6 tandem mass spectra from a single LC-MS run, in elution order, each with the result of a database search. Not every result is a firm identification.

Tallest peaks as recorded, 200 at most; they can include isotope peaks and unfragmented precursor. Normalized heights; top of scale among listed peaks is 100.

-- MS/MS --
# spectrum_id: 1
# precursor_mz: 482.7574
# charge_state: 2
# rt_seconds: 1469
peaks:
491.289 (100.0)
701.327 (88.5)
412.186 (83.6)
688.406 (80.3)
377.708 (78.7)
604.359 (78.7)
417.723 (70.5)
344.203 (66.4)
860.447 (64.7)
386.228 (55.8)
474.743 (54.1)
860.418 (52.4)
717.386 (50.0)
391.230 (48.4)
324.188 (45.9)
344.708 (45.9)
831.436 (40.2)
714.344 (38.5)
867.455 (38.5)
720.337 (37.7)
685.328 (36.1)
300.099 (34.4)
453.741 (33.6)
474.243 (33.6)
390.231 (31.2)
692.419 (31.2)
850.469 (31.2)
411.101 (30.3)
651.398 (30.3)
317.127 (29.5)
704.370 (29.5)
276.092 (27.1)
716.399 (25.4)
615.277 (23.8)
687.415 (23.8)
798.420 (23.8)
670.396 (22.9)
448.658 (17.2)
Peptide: NYT(-18.01)ITGSVK (confidence 90%)
Modifications: dehydration on T3
Annotation: 344.203 [y7(2+)]; 390.231 [y4]; 474.243 [b4]; 491.289 [y5]; 604.359 [y6]; 615.277 [b6-17]; 687.415 [y7]; 701.327 [b7-18]; 850.469 [y8]

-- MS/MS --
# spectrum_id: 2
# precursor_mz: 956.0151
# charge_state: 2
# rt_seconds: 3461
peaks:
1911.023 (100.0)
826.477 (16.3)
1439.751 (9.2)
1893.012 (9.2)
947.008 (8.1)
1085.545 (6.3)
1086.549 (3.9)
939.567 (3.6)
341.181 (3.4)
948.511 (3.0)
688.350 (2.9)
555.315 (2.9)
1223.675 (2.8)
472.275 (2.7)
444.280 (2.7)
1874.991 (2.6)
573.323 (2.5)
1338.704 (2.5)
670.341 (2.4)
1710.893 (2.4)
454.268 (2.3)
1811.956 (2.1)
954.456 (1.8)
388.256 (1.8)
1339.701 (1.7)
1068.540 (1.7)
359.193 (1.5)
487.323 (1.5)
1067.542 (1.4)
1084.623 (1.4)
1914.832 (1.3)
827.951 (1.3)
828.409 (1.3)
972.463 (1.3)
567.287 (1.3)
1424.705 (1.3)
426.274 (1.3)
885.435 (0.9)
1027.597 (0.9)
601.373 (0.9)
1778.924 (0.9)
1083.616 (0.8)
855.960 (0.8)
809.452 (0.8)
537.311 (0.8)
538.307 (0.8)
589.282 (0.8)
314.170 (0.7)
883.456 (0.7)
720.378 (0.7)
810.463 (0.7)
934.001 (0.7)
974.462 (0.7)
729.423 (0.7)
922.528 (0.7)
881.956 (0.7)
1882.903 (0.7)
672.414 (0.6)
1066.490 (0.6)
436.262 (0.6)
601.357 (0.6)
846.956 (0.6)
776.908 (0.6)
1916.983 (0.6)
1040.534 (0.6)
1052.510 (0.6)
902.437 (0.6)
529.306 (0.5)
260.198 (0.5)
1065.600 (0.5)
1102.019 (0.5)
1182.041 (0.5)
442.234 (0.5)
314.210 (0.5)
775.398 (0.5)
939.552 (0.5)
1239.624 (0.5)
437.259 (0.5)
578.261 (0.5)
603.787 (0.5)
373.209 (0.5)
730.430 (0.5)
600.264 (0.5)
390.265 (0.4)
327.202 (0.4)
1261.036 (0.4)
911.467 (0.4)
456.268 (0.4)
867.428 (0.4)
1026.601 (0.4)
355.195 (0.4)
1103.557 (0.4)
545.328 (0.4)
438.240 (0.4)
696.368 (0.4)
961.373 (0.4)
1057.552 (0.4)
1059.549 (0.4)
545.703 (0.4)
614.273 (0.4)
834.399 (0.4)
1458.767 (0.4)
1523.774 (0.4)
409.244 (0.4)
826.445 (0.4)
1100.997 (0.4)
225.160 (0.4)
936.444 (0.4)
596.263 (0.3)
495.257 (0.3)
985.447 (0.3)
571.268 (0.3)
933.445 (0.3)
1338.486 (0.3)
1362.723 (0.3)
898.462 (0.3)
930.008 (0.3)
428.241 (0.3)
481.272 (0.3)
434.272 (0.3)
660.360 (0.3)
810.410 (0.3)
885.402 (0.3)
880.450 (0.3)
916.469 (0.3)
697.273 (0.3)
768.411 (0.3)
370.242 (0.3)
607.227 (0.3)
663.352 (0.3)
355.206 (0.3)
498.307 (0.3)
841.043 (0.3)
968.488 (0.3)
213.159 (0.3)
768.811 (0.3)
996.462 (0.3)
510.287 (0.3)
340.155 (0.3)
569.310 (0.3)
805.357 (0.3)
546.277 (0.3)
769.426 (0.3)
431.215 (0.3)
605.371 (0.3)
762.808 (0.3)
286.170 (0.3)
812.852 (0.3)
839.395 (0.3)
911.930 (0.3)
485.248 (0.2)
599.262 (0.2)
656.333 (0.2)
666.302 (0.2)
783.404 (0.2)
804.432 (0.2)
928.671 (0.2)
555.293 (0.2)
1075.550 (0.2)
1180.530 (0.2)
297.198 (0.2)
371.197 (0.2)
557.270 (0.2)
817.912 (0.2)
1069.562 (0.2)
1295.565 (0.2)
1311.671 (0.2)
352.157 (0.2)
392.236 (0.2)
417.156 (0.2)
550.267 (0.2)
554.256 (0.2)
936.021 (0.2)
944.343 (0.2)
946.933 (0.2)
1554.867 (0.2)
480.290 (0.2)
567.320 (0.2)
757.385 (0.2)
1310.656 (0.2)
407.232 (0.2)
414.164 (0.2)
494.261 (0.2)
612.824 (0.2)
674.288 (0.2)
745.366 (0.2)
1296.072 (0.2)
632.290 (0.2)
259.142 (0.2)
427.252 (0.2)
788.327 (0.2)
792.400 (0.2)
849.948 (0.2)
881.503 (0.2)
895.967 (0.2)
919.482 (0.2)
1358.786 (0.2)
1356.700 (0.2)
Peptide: VTGTITDGT(-18.01)GSLPGANVQIK (confidence 55%); else VTGTITDGTGS(-18.01)LPGANVQIK (confidence 30%); else anything else (confidence 15%)
Annotation, taking the likeliest candidate: 260.198 [y2]; 341.181 [b4-18]; 355.195 [int GSLP]; 359.193 [b4]; 370.242 [y3-18]; 373.209 [int TGTI]; 388.256 [y3]; 431.215 [int TITD]; 444.280 [a5]; 454.268 [b5-18]; 472.275 [b5]; 487.323 [y4]; 545.328 [a6]; 555.315 [b6-18]; 567.287 [int PGANVQ]; 573.323 [b6]; 601.373 [y5]; 660.360 [a7]; 670.341 [b7-18]; 688.350 [b7]; 720.378 [y15(2+)]; 729.423 [y7]; 730.430 [y7 isotope]; 745.366 [b8]; 768.411 [y16-17(2+)]; 809.452 [y8-17]; 810.463 [y8-17 isotope]; 826.477 [y8]; 828.409 [b9]; 846.956 [y18-18(2+)]; 855.960 [y18(2+)]; 867.428 [b10-18]; 885.435 [b10]; 922.528 [y9-17]; 939.567 [y9]; 947.008 [parent-18(2+)]; 972.463 [b11]; 1026.601 [y10]; 1057.552 [a12]; 1065.600 [y11-18]; 1067.542 [b12-18]; 1068.540 [b12-18 isotope]; 1083.616 [y11]; 1085.545 [b12]; 1086.549 [b12 isotope]; 1223.675 [y13]; 1239.624 [b14]; 1310.656 [b15]; 1338.704 [y14]; 1339.701 [y14 isotope]; 1424.705 [b16]; 1439.751 [y15]; 1523.774 [b17]; 1710.893 [y18]; 1811.956 [y19]; 1911.023 [parent]

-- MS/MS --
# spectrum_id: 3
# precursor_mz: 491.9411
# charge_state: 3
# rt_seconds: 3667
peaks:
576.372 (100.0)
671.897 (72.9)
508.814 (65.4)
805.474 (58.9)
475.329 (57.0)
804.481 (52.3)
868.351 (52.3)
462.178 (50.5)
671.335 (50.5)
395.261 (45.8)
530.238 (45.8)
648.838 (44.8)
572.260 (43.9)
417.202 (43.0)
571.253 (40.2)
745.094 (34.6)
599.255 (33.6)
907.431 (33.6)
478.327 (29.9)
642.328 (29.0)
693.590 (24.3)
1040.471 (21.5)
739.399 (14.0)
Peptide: MGNGVPILDTVTKK picked at isotope +1 (confidence 30%); else MGN(+0.98)GVPILDTVTKK (confidence 30%); else anything else (confidence 40%)
Annotation, taking the likeliest candidate: 475.329 [y4]; 576.372 [y5]; 804.481 [y7]

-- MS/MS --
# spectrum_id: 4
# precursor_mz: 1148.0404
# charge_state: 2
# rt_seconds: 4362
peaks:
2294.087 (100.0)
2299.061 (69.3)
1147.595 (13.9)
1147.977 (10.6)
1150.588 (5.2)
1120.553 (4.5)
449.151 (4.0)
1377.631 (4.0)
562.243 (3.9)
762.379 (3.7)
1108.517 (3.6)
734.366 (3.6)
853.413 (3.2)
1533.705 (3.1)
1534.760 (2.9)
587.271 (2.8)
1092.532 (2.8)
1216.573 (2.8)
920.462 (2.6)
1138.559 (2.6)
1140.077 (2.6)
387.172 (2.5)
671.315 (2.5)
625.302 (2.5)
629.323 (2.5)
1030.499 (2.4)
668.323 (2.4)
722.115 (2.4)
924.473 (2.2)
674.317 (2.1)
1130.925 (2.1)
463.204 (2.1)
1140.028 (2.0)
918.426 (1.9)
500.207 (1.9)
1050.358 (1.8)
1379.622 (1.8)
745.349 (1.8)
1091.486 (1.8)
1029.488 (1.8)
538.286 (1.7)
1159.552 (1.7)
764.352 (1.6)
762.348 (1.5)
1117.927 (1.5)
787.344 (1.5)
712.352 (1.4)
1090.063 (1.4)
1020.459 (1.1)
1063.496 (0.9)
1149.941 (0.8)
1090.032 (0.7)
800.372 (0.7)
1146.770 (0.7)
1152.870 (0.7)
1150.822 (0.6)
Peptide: MN(+0.98)AMISLGVPYSAQDVENAQR (confidence 65%); else anything else (confidence 35%)
Annotation: 449.151 [b4]; 562.243 [b5]; 762.348 [b7]; 918.426 [b9]; 1030.499 [y9]; 1377.631 [y12]; 1533.705 [y14]

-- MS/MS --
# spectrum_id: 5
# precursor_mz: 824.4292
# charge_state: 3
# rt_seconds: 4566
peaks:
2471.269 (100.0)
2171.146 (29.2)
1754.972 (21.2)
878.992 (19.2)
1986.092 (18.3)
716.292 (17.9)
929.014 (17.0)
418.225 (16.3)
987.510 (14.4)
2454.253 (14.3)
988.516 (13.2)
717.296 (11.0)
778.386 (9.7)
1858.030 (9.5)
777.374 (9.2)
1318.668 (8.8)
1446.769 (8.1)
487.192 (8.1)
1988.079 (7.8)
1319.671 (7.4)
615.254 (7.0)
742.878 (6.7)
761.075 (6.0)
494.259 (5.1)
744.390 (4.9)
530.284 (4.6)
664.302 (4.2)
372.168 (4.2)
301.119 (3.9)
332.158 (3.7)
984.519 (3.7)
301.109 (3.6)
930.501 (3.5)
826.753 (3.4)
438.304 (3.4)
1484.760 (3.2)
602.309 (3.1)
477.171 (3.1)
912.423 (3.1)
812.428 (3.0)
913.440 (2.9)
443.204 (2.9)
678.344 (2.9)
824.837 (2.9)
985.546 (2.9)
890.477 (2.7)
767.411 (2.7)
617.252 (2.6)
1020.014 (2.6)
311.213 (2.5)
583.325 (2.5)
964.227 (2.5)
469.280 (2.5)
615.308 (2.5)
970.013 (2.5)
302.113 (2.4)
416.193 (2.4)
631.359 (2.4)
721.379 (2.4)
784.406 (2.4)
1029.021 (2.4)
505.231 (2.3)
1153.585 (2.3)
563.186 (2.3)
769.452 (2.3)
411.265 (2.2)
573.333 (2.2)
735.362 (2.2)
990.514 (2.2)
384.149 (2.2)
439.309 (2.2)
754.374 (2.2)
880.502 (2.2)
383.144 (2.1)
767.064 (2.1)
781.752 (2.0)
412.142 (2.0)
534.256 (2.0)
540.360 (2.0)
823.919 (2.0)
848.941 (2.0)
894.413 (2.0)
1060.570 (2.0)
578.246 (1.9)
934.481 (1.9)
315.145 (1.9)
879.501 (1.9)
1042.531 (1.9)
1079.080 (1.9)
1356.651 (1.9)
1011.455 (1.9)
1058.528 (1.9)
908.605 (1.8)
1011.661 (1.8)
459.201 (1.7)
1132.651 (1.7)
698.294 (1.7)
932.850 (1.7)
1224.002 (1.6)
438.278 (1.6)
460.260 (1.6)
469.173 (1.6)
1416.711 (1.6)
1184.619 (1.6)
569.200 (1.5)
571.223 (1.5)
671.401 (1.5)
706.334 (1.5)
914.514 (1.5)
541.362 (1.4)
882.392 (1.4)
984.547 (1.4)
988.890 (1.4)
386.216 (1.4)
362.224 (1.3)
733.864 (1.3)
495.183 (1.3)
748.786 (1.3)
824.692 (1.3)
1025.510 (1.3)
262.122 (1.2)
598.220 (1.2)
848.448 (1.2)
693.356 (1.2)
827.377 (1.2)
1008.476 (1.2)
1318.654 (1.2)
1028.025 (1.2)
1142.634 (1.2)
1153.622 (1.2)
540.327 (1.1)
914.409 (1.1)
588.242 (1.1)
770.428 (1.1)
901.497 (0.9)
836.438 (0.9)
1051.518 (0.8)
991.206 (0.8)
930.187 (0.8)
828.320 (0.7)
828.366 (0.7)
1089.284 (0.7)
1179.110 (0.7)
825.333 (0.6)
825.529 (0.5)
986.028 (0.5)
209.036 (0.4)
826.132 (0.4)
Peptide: N(+0.98)GQWQTPVIKPYAPILMDPSSK (confidence 95%)
Modifications: deamidation on N1
Annotation: 301.119 [b3]; 332.158 [int PYA]; 372.168 [int GQW]; 416.193 [int WQT]; 418.225 [y4]; 438.304 [int PVIK]; 443.204 [int QWQ]; 459.201 [a4]; 469.173 [b4-18]; 487.192 [b4]; 494.259 [y9(2+)]; 598.220 [b5-17]; 602.309 [y11-18(2+)]; 615.254 [b5]; 664.302 [y6]; 698.294 [b6-18]; 716.292 [b6]; 717.296 [b6 isotope]; 733.864 [b13-18(2+)]; 742.878 [b13(2+)]; 777.374 [y7]; 890.477 [y8]; 894.413 [b8-18]; 912.423 [b8]; 929.014 [y17(2+)]; 970.013 [b17(2+)]; 984.519 [y18-17(2+)]; 987.510 [y9]; 988.516 [y9 isotope]; 1008.476 [b9-17]; 1025.510 [b9]; 1153.585 [b10]; 1318.668 [y12]; 1319.671 [y12 isotope]; 1446.769 [y13]; 1484.760 [b13]; 2171.146 [y19]; 2471.269 [parent]

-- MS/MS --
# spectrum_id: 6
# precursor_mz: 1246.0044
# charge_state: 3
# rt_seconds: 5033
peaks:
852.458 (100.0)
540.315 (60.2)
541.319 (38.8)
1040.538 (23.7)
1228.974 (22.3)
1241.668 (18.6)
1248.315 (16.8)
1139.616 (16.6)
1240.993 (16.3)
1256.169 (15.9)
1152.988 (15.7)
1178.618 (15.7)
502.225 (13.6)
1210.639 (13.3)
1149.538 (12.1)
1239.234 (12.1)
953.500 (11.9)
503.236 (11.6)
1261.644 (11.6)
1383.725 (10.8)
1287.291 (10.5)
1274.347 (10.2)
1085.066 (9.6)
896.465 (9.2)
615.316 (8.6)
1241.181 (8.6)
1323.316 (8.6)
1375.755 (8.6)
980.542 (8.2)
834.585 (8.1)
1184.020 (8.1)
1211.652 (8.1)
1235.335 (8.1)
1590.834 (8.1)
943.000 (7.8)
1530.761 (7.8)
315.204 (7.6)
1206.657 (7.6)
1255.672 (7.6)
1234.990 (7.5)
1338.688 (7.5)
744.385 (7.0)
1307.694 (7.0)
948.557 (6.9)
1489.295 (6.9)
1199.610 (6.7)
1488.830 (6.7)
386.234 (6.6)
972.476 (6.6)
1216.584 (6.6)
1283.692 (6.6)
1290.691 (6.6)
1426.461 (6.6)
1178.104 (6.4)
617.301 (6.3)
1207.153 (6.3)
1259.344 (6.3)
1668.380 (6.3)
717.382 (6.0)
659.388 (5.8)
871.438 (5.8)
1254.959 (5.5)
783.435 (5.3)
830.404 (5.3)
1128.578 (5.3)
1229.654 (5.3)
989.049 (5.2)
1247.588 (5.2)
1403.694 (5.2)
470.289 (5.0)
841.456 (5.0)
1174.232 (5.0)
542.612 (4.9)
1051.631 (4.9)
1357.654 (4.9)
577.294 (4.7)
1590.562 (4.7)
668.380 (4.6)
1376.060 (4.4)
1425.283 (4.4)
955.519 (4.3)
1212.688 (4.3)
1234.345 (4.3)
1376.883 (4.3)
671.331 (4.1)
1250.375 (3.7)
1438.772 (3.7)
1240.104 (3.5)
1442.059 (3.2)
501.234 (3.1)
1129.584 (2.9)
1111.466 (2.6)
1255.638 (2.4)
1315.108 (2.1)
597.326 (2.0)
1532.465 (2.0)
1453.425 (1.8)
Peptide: IDM(+15.99)AAIQQTGVSSIDQLLVGQIAGVAVSTPSGAPGAPAK picked at isotope +1 (confidence 60%); else IDM(+15.99)AAIQQTGVSSIDQLLVGQ(+0.98)IAGVAVSTPSGAPGAPAK (confidence 10%); else IDM(+15.99)AAIQQTGVSSIDQ(+0.98)LLVGQIAGVAVSTPSGAPGAPAK (confidence 10%); else anything else (confidence 20%)
Annotation, taking the likeliest candidate: 315.204 [y3]; 386.234 [y4]; 540.315 [y6]; 541.319 [y6 isotope]; 668.380 [y8]; 852.458 [y10]; 953.500 [y11]; 1040.538 [y12]; 1139.616 [y13]; 1210.639 [y14]; 1211.652 [y14 isotope]; 1488.830 [y32(2+)]

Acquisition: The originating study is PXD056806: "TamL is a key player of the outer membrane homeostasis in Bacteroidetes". Sample source (organism): Flavobacterium johnsoniae. Experimental condition: medium: CYE medium. The protease used was trypsin. Data were collected on timsTOF Pro.